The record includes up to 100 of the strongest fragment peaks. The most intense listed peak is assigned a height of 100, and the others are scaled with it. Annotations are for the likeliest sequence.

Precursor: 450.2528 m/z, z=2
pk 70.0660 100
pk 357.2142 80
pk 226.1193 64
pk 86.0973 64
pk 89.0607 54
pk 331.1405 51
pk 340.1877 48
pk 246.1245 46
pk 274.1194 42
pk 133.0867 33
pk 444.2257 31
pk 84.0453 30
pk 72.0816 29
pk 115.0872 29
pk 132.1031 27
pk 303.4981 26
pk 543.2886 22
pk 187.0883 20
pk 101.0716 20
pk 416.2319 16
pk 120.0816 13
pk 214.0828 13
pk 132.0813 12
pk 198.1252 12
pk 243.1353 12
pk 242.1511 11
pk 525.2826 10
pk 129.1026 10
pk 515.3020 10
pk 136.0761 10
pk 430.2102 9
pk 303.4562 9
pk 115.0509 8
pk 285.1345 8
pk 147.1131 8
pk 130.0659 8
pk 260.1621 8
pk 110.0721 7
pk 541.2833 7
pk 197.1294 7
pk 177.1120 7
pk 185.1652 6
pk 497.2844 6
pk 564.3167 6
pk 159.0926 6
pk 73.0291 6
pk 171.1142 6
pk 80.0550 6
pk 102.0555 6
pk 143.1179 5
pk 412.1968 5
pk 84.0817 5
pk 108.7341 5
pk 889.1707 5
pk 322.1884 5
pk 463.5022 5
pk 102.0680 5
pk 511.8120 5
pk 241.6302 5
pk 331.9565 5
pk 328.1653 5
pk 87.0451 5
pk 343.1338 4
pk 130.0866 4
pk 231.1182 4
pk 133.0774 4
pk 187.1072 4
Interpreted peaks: y1 +L at 132.1031 | y2 +Q at 260.1621 | y3 +P at 357.2142 | b2 +SW at 274.1194 | b3 +G at 331.1405 | b4 +I at 444.2257 | b5 +V at 543.2886 | y2-H2O at 242.1511 | y2-NH3 at 243.1353 | y3-NH3 at 340.1877 | b5-H2O at 525.2826 | a2 at 246.1245 | a4 at 416.2319 | a5 at 515.3020 | GI-CO internal at 143.1179 | GI internal at 171.1142 | VP internal at 197.1294 | PQ-CO internal at 198.1252 | PQ internal at 226.1193 | immonium P at 70.0660 | immonium V at 72.0816 | immonium Q-NH3 at 84.0453 | immonium L/I at 86.0973 | immonium Q at 101.0716 | immonium W at 159.0926
Interpretation: SWGIVPQL 99%
Modifications: none
Calculated monoisotopic mass: 898.4913 Da
Intensity explained: 65%
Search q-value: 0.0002
Taxon: Drosophila melanogaster
Precursor neutral mass: 898.491 Da
Order taken from the database: S1-W2

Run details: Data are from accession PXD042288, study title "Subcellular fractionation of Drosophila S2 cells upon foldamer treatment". Species of origin: Drosophila melanogaster. Recorded for this sample: material: cultured cells; medium: Schneider's Drosophila medium; time: 48 h. The peptides come from proteins digested with trypsin. For these measurements the instrument was Q Exactive HF and fragmentation was done by HCD.